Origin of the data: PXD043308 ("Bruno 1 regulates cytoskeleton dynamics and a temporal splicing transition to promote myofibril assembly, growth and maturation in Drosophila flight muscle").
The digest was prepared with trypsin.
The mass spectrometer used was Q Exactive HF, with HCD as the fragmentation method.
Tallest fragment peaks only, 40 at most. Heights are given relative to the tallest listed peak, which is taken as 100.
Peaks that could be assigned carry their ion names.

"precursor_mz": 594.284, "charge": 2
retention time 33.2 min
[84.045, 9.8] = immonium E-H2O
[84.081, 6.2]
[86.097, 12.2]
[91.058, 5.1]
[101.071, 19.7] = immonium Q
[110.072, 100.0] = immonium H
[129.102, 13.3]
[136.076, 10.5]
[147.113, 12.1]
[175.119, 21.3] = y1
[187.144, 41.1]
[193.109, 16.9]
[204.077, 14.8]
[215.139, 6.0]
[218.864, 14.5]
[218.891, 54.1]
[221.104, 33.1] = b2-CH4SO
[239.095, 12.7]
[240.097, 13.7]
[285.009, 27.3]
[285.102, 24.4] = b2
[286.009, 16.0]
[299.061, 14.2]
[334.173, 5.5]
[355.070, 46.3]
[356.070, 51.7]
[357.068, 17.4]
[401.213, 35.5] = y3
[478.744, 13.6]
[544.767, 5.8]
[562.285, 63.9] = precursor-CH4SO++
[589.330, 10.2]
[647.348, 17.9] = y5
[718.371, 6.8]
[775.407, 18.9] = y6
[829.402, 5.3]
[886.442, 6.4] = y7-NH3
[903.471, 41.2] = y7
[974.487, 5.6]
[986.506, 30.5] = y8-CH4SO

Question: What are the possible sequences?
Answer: HM[Oxidation]QQFVPER, probability 0.99

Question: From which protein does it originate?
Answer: Distal membrane arm assembly component 2 (Dmac2, Q9VPC1), residues 113 to 121.